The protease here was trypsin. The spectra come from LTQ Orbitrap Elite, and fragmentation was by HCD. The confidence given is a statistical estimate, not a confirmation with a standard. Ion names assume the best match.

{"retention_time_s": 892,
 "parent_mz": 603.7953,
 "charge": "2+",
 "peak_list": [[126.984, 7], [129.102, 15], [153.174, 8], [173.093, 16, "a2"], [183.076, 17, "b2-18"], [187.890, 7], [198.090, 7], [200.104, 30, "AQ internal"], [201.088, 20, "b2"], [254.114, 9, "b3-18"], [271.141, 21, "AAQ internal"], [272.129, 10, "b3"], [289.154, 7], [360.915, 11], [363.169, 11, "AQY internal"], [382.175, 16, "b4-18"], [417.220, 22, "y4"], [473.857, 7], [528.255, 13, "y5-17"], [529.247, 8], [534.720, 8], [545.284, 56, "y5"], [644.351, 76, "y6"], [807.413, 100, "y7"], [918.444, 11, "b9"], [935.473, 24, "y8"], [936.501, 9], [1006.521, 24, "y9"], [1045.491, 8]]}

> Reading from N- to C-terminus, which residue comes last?
Arginine, written R.

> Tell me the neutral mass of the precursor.
It is 1205.576 Da, since (m/z − 1.00728) × 2 gives that value.

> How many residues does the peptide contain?
It has 11 residues.

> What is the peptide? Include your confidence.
{"EAAQYVQAGNR": "confident"}

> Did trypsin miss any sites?
The peptide contains none.

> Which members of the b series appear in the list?
b2, b3 and b9.